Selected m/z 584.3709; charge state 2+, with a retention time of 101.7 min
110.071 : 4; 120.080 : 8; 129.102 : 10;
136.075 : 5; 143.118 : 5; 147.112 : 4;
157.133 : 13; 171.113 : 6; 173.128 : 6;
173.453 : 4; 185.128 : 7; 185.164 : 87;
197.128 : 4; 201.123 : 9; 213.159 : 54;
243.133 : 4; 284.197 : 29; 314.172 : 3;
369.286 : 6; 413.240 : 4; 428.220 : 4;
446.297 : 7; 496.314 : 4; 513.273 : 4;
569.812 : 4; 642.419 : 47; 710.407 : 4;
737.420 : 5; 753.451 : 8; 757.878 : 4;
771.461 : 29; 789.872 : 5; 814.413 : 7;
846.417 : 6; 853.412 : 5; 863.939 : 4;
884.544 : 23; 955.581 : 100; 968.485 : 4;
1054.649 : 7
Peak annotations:
- y1 +K, 147.11
- y4 +SLV, 446.30
- y6 +PV, 642.42
- y7 +E, 771.46
- y8 +I, 884.54
- y9 +A, 955.58
- y10 +V, 1054.65
- b2 +IV, 213.16
- b3 +A, 284.20
- y1-H2O, 129.10
- y7-H2O, 753.45
- a2, 185.16
- VA-CO internal, 143.12
- AI-CO internal, 157.13
- VA internal, 171.11
- SL-CO internal, 173.13
- AI internal, 185.13
- PV internal, 197.13
- SL internal, 201.12
- IE internal, 243.13
- AIE internal, 314.17
- VAIE internal, 413.24
- PVSLV internal, 496.31
Possible peptides:
1) IVAIEPVSLVK, probability 99%
Monoisotopic mass: 1166.7275 Da
Source protein: D-isomer specific 2-hydroxyacid dehydrogenase, catalytic domain protein (CLOSTASPAR_06792, C0DBY5)
Protein's organism: [Clostridium] asparagiforme
Precursor neutral mass: 1166.727 Da
Order not shown by the fragments: P6-V7, S8-V10

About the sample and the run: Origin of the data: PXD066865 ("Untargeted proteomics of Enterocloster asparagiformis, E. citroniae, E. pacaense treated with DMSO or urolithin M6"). Recorded for this sample: material: cell lysate; treatment: vehicle (DMSO); time: 4 h. Proteolysis: trypsin. Data acquired on Orbitrap Fusion.